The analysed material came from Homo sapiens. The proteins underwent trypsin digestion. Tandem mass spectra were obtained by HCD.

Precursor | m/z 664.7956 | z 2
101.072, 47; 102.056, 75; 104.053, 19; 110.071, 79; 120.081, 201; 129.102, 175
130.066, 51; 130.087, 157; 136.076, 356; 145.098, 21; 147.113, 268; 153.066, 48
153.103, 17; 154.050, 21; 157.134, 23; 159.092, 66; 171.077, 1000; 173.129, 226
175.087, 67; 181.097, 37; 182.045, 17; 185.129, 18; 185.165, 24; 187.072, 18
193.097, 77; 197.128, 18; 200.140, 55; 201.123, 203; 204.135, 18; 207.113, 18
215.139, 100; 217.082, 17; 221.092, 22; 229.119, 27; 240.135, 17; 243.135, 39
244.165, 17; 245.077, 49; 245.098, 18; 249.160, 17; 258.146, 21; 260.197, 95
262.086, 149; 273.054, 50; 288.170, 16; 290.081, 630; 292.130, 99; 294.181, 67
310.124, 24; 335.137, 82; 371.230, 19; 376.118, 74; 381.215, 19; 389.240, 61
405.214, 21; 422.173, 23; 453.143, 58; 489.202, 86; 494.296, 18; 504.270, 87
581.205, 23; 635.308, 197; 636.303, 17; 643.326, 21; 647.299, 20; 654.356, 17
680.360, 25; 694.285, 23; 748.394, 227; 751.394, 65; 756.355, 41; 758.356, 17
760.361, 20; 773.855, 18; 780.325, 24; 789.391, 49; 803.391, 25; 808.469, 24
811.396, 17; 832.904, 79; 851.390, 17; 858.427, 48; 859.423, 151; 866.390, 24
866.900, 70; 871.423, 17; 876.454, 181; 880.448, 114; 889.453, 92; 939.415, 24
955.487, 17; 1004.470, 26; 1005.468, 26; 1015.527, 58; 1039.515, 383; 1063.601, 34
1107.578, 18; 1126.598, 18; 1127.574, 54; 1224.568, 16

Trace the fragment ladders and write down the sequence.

Precursor m/z 664.7956 at 2+ works out to 1327.577 Da neutral mass.

y ladder, starting at 19.018 for water plus a proton, read from the C-terminus:
y1 147.113: +128.095 = K
y2 260.197: +113.084 = L/I
y3 389.240: +129.043 = E
y4 504.270: +115.030 = D
y5 635.308: +131.038 = M
y6 748.394: +113.086 = L/I
y7 876.454: +128.060 = Q
y8 1039.515: +163.061 = Y
End of the y ladder to MH+: 289.07 = possibly C(+57.02) + E (order not shown)

b series, N-terminal residue first, counted from a proton (1.007):
b2 290.081: +289.074 = possibly C(+57.02) + E (order not shown)
b3 453.143: +163.062 = Y
b4 581.205: +128.062 = Q
b5 694.285: +113.080 = L/I

These singly charged ions give only part of the sequence: [289.074]YQLMDELK. Each L may be isoleucine.

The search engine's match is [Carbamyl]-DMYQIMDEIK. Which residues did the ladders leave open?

[Carbamyl]-DM accounts for the 289.074 gap (calc. 289.073).
Peptide mass: 1327.579 Da (calculated).

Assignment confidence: very strong
Marked peaks: y1 147.113; y2 260.197; y3 389.240; y4 504.270; y5 635.308; y6 748.394; y7 876.454; y8 1039.515; b2 290.081; b3 453.143; b4 581.205; b5 694.285; y1-H2O 129.102; y1-NH3 130.087; y3-H2O 371.230; y7-NH3 859.423; a2 262.086; internal EI-CO 215.139; internal DE-CO 217.082; internal EI 243.135; internal DE 245.077; internal YQ 292.130; internal MDE 376.118; internal YQI 405.214; internal IMDE 489.202; imm Q 101.072; imm E 102.056; imm M 104.053; imm Y 136.076